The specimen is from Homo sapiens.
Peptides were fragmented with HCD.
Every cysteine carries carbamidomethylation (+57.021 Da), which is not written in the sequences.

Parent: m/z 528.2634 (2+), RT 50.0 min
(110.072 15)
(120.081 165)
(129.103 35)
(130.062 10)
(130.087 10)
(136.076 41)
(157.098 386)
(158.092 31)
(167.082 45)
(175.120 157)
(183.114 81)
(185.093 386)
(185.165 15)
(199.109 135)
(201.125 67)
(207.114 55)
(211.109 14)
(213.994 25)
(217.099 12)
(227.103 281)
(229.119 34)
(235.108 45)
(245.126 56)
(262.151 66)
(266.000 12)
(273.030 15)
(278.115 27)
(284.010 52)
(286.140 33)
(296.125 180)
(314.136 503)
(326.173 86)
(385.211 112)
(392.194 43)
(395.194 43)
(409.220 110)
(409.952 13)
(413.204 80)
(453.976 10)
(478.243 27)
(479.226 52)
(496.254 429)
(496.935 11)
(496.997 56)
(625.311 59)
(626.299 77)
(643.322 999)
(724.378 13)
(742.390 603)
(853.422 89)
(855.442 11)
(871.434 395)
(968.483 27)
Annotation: y1 +R = 175.120 | y2 +S = 262.151 | y3 +F = 409.220 | y4 +S = 496.254 | y5 +F = 643.322 | y6 +V = 742.390 | y7 +E = 871.434 | y8 +P = 968.483 | b2 +SP = 185.093 | b3 +E = 314.136 | b4 +V = 413.204 | y1-17 = 158.092 | y2-17 = 245.126 | y3-17 = 392.194 | y4-18 = 478.243 | y4-17 = 479.226 | y5-18 = 625.311 | y5-17 = 626.299 | y6-18 = 724.378 | y7-18 = 853.422 | b2-18 = 167.082 | b3-18 = 296.125 | b4-18 = 395.194 | a2 = 157.098 | a3 = 286.140 | a4 = 385.211 | int(PE-28) = 199.109 | int(EV-28) = 201.125 | int(FS-28) = 207.114 | int(EV-18) = 211.109 | int(FS-18) = 217.099 | int(PE) = 227.103 | int(EV) = 229.119 | int(FS) = 235.108 | int(PEV) = 326.173 | immonium F = 120.081
Peptide: SPEVFSFSR (confidence 99%)
Modifications: none | Elemental formula: C48H70N12O15 | Monoisotopic mass: 1054.5084 Da | Precursor error: +3.7 ppm | Explained intensity: 93% | From protein: Tyrosine-protein kinase ITK/TSK (ITK, Q08881) | Protein positions: 526-534 | Organism: Homo sapiens | Observed mass: 1054.512 Da